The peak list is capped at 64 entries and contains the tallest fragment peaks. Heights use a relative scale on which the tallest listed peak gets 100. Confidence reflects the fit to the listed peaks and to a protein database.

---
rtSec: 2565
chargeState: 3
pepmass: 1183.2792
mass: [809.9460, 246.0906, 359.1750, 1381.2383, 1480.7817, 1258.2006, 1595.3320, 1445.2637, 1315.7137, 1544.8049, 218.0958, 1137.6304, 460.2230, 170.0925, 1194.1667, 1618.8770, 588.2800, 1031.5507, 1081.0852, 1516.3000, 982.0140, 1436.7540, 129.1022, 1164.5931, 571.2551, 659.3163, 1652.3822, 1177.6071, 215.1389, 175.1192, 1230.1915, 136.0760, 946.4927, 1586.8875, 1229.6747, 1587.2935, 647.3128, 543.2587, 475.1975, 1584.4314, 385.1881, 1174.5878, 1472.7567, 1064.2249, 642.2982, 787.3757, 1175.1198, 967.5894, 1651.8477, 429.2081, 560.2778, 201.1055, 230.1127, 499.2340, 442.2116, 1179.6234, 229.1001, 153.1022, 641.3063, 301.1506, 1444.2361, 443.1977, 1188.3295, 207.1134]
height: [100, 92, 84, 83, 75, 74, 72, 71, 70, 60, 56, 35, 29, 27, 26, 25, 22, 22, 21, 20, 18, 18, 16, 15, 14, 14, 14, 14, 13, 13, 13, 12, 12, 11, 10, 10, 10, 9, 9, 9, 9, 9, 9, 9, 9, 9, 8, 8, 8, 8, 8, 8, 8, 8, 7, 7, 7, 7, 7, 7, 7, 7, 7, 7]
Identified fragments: 175.1192 y1; 1618.8770 y14; 809.9460 y14^2+; 946.4927 y17^2+; 982.0140 y18^2+; 1031.5507 y19^2+; 1081.0852 y20^2+; 1137.6304 y21^2+; 1194.1667 y22^2+; 1229.6747 y23^2+; 1258.2006 y24^2+; 1315.7137 y25^2+; 1381.2383 y26^2+; 1445.2637 y27^2+; 1480.7817 y28^2+; 1516.3000 y29^2+; 1544.8049 y30^2+; 1595.3320 y31^2+; 246.0906 b2; 359.1750 b3; 460.2230 b4; 588.2800 b6; 659.3163 b7; 787.3757 b8; 1651.8477 b32^2+; 1436.7540 y27-NH3^2+; 442.2116 b4-H2O; 443.1977 b4-NH3; 499.2340 b5-H2O; 571.2551 b6-NH3; 641.3063 b7-H2O; 642.2982 b7-NH3; 218.0958 a2; 1177.6071 parent-NH3^3+; 201.1055 PM-CO internal; 215.1389 IT internal; 229.1001 PM internal; 230.1127 QT internal; 301.1506 TGAA internal
Possible peptides:
#1 NMITGAAQMDGAILVVAASDGPMPQTREHILLAR, 0.99
Mods: none | Calculated mass: 3546.8109 Da | Precursor mass error: +1.4 ppm | Matched intensity: 83% | Protein: Elongation factor Tu (tuf, B2UQY9) | Taxon: Akkermansia muciniphila | Measured neutral mass: 3546.816 Da

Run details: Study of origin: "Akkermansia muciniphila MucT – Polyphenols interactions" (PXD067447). Sample source (organism): Akkermansia muciniphila ATCC BAA-835. Sample conditions: strain: MucT (ATCC BAA-835); material: cells; medium: basal medium; treatment: vehicle control; time: 21 h. Digest: trypsin. Recorded with HCD fragmentation (instrument: Orbitrap Exploris 480).